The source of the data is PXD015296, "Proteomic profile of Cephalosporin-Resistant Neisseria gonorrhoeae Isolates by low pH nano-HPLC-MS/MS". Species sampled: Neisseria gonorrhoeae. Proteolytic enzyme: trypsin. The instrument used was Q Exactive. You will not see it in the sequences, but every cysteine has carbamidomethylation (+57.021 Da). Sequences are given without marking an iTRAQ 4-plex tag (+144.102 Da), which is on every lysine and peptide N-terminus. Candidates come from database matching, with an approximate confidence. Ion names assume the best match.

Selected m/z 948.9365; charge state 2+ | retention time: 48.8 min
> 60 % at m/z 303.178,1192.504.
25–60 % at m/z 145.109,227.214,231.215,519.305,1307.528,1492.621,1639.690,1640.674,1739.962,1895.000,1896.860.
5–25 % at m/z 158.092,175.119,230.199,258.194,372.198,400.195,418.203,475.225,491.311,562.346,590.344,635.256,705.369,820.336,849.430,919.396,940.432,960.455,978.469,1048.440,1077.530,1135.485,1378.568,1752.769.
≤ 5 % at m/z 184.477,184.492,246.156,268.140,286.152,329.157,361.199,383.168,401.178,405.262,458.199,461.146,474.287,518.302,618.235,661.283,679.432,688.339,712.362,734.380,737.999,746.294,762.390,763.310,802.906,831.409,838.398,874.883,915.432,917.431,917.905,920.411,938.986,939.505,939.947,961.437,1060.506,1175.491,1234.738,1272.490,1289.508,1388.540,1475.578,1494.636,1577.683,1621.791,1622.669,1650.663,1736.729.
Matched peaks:
  145.109 cleaved tag
  158.092 y1-NH3
  175.119 y1
  230.199 a1
  246.156 y2
  258.194 b1
  286.152 y3-NH3
  303.178 y3
  400.195 y4-H2O
  401.178 y4-NH3
  405.262 b2
  418.203 y4
  458.199 y5-NH3
  461.146 QCGN(deam) internal
  475.225 y5
  491.311 a3
  519.305 b3
  562.346 a4
  590.344 b4
  618.235 y6-NH3
  635.256 y6
  688.339 b5-NH3
  705.369 b5
  746.294 y7-NH3
  762.390 b6
  763.310 y7
  820.336 y8
  831.409 b7-H2O
  849.430 b7
  919.396 y9
  940.432 p-NH3^2+
  960.455 b8-H2O
  961.437 b8-NH3
  978.469 b8
  1048.440 y10
  1060.506 b9-NH3
  1077.530 b9
  1135.485 y11
  1192.504 y12
  1289.508 y13-H2O
  1307.528 y13
  1378.568 y14
  1475.578 y15-NH3
  1492.621 y15
  1577.683 b14-NH3
  1622.669 y16-NH3
  1639.690 y16
  1896.860 p
Suggested sequence: IFNADGSEVGQCGN(deam)GAR [99%]
Mods: deamidation on N14
Molecular formula: C74[13C]3H121N24[15N]O29S
Theoretical neutral mass: 1895.8554 Da
Error: +1.6 ppm
Bond coverage: 16 of 16
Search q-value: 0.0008
Source protein: Diaminopimelate epimerase (dapF, A0A1D3HSA7)
Position in protein: 65-81
Neutral mass: 1895.858 Da
Order not fixed by the main ion series: none